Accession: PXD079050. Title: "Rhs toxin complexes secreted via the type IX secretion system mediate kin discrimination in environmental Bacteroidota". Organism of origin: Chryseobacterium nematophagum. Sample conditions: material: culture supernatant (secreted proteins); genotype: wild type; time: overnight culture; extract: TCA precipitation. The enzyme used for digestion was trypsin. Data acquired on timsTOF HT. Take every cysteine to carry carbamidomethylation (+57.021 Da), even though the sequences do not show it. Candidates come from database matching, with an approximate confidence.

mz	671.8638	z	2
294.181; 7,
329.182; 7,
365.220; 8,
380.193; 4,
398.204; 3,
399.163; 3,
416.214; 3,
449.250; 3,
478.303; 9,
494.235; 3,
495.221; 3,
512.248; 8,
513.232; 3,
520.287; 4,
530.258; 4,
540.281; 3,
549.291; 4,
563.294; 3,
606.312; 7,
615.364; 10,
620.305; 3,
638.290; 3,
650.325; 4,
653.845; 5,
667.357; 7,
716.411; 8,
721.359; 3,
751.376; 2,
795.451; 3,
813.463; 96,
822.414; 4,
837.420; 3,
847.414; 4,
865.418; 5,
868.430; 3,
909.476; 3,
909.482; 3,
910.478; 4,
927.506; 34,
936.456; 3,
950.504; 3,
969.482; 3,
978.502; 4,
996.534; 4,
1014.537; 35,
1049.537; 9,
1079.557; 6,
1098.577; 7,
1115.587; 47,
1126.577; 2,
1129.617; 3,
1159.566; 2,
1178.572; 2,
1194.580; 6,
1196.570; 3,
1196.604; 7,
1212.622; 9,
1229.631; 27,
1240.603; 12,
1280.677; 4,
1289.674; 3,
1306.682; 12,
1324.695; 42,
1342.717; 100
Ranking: {"LNTSNPTHLAFK": "99%"}
Calculated monoisotopic mass: 1341.7041 Da | Mass error: +6.7 ppm | Intensity explained: 74% | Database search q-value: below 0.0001 | Source protein: T9SS C-terminal target domain-containing protein (D1632_09960, A0A3M7LEH2) | Position in protein: 206-217 | Precursor neutral mass: 1341.713 Da | Residues the ladder does not order: none
Marked peaks:
y2: 294.181
y3: 365.220
y4: 478.303
y5: 615.364
y6: 716.411
y7: 813.463
y8: 927.506
y9: 1014.537
y10: 1115.587
y11: 1229.631
b3: 329.182
b4: 416.214
b5: 530.258
b8: 865.418
b9: 978.502
b10: 1049.537
b11: 1196.604
y7-H2O: 795.451
y8-NH3: 910.478
y9-H2O: 996.534
y10-H2O 2+: 549.291
y11-H2O 2+: 606.312
b4-H2O: 398.204
b5-H2O: 512.248
b5-NH3: 513.232
b8-H2O: 847.414
a8: 837.420
a9: 950.504
p: 1342.717
internal PTHL: 449.250
internal PTHLA: 520.287
internal PTHLAF: 667.357